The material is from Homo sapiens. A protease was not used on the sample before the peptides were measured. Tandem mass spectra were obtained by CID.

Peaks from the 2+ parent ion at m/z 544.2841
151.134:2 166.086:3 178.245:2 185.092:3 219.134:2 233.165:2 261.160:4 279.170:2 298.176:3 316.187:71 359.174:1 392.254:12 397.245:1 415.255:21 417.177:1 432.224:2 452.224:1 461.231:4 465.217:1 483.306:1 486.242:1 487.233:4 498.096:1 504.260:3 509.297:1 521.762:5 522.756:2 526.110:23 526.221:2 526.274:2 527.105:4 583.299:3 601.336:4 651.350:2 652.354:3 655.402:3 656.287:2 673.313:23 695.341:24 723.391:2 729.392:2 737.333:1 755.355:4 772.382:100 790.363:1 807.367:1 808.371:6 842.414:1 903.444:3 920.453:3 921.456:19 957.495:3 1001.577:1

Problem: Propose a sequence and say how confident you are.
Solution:
#1 NLMQWVPSL, probability 0.99

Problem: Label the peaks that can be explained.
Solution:
185.092: PS internal
219.134: y2
298.176: y3-H2O
316.187: y3
359.174: b3
397.245: y4-H2O
415.255: y4
487.233: b4
601.336: y5
656.287: b5-NH3
673.313: b5
729.392: y6
755.355: b6-NH3
772.382: b6